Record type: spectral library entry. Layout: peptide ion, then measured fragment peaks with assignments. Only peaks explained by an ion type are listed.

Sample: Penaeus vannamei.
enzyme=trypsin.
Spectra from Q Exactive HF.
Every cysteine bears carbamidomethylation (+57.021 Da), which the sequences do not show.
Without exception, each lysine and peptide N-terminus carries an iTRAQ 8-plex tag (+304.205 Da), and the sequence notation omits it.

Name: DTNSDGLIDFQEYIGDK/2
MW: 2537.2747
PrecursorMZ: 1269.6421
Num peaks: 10
136.076 646 immonium Y
420.236 999 b1
451.316 579 y1
623.365 337 y3
635.330 132 b3
837.387 416 b5
894.412 139 b6
1007.493 223 b7
1120.580 155 b8
1235.606 228 b9
Reliability: almost certain, 99%

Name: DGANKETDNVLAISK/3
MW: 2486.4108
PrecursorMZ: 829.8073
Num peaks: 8
420.237 782 b1
451.314 999 y1
538.348 585 y2
720.380 545 b8 2+
722.471 386 y4
777.404 677 b9 2+
826.935 592 b10 2+
883.483 396 b11 2+
Reliability: almost certain, 99%

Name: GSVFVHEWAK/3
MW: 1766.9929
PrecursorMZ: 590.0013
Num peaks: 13
110.071 999 immonium H
267.108 115 internal HE
305.210 119 tag ion
449.261 91 b2
451.315 311 y1
466.266 228 b6 2+
522.351 253 y2
530.788 216 b7 2+
548.331 254 b3
695.399 460 b4
708.432 242 y3
794.469 433 b5
837.478 132 y4
Reliability: almost certain, 99%

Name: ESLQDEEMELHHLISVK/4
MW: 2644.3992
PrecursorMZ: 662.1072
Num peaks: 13
101.071 171 immonium Q
102.055 213 immonium E
110.072 486 immonium H
434.254 378 b1
451.315 999 y1
503.275 272 b2-H2O
521.285 539 b2
634.370 298 b3
637.418 340 y3
750.503 189 y4
762.434 129 b4
877.457 137 b5
1000.647 114 y6
Reliability: almost certain, 99%